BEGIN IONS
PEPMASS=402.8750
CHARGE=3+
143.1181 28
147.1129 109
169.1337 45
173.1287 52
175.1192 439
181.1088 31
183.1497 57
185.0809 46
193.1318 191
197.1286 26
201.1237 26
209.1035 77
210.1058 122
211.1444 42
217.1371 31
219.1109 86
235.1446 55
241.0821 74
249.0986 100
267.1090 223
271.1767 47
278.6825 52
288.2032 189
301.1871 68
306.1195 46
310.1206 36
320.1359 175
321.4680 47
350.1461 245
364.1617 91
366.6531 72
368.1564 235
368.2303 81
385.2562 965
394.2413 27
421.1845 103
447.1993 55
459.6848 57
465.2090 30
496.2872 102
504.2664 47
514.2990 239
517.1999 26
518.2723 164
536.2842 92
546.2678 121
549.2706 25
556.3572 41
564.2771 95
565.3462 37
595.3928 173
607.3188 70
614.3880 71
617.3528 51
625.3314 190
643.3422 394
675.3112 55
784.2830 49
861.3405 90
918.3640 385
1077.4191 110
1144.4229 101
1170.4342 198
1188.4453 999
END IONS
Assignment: EHTPVEEPLR
Match confidence: confident
Alternative assignments: none
Precursor error: -0.7 ppm
Explained intensity: 51%
Bond coverage: 8 of 9
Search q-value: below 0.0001
Protein: Calmodulin-regulated spectrin-associated protein 1 (Camsap1, A2AHC3)
Protein positions: 1200-1209
Neutral mass: 1205.603 Da
Order not shown by the fragments: E1-H2
Fragment matches: y1 = 175.12 | y2 = 288.20 | y3 = 385.26 | y3²⁺ = 193.13 | y4 = 514.30 | y5 = 643.34 | b2 = 267.11 | b3 = 368.16 | b4 = 465.21 | b5 = 564.28 | y2-NH3 = 271.18 | y3-NH3 = 368.23 | y4-H2O = 496.29 | y5-H2O = 625.33 | b2-H2O = 249.10 | b3-H2O = 350.15 | b4-H2O = 447.20 | b5-H2O = 546.27 | b6-H2O = 675.31 | a5 = 536.28 | internal PV-CO = 169.13 | internal PL-CO = 183.15 | internal PV = 197.13 | internal PL = 211.14

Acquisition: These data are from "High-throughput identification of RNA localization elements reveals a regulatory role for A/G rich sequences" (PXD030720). Sample source (organism): Mus musculus. Recorded for this sample: material: RNA pull-down eluate from differentiated neuronal cell lysate; extract: desthiobiotinylated RNA affinity purification. Proteolytic enzyme: trypsin. The mass spectrometer was Q Exactive HF. Peaks come from MaxQuant's processed lists, in which most multiply charged fragments are given as 1+.